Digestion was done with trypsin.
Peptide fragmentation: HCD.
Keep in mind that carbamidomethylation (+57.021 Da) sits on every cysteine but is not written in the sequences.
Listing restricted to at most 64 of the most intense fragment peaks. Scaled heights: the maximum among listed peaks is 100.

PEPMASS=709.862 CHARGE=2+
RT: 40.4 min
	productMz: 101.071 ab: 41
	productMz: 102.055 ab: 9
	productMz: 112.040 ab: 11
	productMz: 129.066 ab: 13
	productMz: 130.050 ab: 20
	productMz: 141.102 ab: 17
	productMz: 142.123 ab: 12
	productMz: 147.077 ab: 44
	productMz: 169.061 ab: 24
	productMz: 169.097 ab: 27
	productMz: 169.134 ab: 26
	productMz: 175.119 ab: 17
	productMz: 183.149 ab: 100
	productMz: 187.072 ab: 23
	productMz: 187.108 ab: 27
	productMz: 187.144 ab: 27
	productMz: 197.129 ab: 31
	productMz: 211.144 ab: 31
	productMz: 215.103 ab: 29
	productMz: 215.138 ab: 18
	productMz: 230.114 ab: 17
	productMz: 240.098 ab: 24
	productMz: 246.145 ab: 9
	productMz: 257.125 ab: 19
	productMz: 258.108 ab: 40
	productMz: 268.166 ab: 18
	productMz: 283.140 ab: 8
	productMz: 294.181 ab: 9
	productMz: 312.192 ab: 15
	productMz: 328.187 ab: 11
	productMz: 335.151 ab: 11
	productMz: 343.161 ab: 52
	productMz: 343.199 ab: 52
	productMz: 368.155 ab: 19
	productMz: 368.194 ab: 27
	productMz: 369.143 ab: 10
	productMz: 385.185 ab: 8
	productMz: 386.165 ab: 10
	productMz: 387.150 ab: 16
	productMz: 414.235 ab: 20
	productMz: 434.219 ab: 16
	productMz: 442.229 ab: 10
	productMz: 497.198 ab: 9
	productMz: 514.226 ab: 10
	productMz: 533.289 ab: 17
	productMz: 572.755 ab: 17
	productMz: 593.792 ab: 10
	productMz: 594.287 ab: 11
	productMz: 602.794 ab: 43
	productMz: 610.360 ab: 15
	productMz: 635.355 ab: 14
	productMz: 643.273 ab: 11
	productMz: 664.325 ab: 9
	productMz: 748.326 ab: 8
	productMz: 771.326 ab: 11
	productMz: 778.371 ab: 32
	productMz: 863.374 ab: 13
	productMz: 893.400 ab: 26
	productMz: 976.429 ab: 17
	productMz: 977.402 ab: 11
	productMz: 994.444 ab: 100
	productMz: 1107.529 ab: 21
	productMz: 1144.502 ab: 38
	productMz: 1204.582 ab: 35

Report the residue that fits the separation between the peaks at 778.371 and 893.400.
The residue mass of aspartate (D) is 115.027, which matches the gap of 115.029.

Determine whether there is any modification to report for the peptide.
None.

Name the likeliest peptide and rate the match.
* ITPITDNMVVCR	firm

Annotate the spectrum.
994.444 y8, 602.794 y10++, 1204.582 y10, 778.371 y6, 197.129 b2-H2O, 187.144 a2, 893.400 y7, 1107.529 y9, 215.138 b2, 533.289 y4, 976.429 y8-H2O, 175.119 y1, 434.219 y3, 312.192 b3, 594.287 y10-NH3++, 335.151 y2, 593.792 y10-H2O++, 664.325 y5, 294.181 b3-H2O
Likely also present: DVQVPAAQPVAPVQ [z=2] - 147.077 y1, 215.103 b2, 246.145 y2, 343.161 b3, 343.199 y3, 414.235 y4, 442.229 b4, 610.360 y6